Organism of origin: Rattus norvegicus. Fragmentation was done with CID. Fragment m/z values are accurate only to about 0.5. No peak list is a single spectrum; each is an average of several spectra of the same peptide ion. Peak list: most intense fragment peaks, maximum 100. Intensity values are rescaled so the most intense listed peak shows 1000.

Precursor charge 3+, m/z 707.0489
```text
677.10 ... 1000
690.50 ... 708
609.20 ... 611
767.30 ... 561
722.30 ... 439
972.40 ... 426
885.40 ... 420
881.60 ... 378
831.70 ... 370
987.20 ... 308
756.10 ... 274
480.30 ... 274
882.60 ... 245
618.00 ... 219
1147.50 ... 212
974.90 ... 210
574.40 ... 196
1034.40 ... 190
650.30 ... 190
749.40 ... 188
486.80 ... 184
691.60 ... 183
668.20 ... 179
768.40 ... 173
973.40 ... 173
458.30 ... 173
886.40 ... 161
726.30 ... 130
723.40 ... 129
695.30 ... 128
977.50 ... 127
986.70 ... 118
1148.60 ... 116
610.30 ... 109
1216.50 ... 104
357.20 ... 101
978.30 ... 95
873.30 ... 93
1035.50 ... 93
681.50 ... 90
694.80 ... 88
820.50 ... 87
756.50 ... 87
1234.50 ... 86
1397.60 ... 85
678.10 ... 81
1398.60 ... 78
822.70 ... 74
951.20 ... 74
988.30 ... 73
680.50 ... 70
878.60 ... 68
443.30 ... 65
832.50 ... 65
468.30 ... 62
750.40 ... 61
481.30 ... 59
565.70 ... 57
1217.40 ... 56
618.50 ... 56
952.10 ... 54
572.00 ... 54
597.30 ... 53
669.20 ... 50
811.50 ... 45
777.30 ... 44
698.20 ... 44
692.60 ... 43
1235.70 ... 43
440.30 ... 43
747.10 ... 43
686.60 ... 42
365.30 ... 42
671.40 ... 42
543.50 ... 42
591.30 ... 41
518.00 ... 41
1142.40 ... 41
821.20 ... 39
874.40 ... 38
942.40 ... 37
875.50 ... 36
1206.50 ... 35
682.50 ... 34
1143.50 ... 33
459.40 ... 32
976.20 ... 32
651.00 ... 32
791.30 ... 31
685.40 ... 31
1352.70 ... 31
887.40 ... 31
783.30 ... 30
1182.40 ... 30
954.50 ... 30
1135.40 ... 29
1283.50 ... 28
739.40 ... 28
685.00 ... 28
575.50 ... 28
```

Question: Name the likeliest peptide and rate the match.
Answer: GIGETPIVPLGISYIEDFAK
Assignment confidence: secure
Competing matches: nothing close

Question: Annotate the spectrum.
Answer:
  357.20 b(4)
  365.30 y(3)
  458.30 b(5)
  459.40 b(5) M+1
  480.30 y(4) or b(10)-18^2
  486.80 y(8)^2
  574.40 b(12)^2
  609.20 y(5)
  610.30 y(5) M+1
  618.00 b(13)^2
  650.30 b(7)-18
  668.20 b(7)
  669.20 b(7) M+1
  677.10 y(12)^2
  690.50 b(14)-18^2
  722.30 y(6)
  723.40 y(6) M+1
  726.30 y(13)^2
  749.40 b(8)-18
  750.40 b(8)-18 M+1
  756.10 b(15)^2
  767.30 b(8)
  768.40 b(8) M+1
  820.50 b(16)^2
  831.70 y(15)^2
  881.60 y(16)^2
  885.40 y(7)
  886.40 y(7) M+1
  972.40 y(8)
  973.40 y(8) M+1
  974.90 y(18)^2
  977.50 b(10)
  987.20 b(19)^2
  1034.40 b(11)
  1035.50 b(11) M+1
  1142.40 y(10)
  1143.50 y(10) M+1
  1147.50 b(12)
  1148.60 b(12) M+1
  1234.50 b(13)
  1235.70 b(13) M+1
  1352.70 y(12)
  1397.60 b(14)
  1398.60 b(14) M+1

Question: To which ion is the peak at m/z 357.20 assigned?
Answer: The signal at m/z 357.20 is annotated b(4): the first 4 residues (GIGE), charge 1+.

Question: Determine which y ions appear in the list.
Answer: y3, y5, y6, y7, y8, y10, y12, y13, y15, y16 and y18.

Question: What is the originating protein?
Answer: Solute carrier organic anion transporter family member 1A1 (Slco1a1, P46720), residues 169 to 188.

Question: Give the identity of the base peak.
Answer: What appears at m/z 677.10 is y(12)^2, namely the last 12 residues (PLGISYIEDFAK), charge 2+.